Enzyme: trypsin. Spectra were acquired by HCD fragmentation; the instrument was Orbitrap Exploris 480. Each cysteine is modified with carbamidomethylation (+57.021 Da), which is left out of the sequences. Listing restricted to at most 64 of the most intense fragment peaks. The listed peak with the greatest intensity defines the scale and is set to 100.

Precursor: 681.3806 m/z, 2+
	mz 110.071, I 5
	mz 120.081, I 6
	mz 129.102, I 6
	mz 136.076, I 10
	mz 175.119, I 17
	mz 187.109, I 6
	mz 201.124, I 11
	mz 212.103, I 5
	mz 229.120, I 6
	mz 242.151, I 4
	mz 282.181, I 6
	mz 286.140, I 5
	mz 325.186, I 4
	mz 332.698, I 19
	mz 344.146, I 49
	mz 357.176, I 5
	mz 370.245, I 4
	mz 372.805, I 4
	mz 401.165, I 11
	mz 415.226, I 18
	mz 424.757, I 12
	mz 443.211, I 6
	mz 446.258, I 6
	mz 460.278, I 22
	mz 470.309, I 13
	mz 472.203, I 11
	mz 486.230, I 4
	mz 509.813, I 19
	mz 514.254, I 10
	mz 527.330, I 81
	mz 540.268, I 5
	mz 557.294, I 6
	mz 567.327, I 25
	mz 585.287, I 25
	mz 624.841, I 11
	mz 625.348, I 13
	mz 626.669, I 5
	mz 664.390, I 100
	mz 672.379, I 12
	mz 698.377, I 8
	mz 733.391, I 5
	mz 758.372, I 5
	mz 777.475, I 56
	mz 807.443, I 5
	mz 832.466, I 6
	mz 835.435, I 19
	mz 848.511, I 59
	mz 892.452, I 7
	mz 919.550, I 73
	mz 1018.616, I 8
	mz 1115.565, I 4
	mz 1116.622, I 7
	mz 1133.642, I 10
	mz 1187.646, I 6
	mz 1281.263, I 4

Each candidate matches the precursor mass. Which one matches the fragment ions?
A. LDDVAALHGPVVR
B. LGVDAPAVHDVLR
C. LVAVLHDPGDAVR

Candidate A. The b and y ions that match come to 24 for A, 3 for B and 3 for C.

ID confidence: confident, 99%
Identified fragments: 110.07 is imm(H), 175.12 is y_1, 201.12 is a_2, 229.12 is b_2, 242.15 is int. VAA, 286.14 is int. DVA, 332.70 is y_6^2, 344.15 is b_3, 357.18 is int. DVAA, 401.17 is int. DDVA, 424.76 is y_8^2, 443.21 is b_4, 460.28 is y_9^2, 470.31 is y_4, 509.81 is y_10^2, 514.25 is b_5, 527.33 is y_5, 557.29 is a_6, 567.33 is y_11^2, 585.29 is b_6, 624.84 is y_12^2, 625.35 is y_12^2 iso1, 664.39 is y_6, 672.38 is precursor-18^2, 698.38 is b_7, 777.48 is y_7, 835.44 is b_8, 848.51 is y_8, 892.45 is b_9, 919.55 is y_9, 1018.62 is y_10, 1116.62 is y_11-17, 1133.64 is y_11, 1187.65 is b_12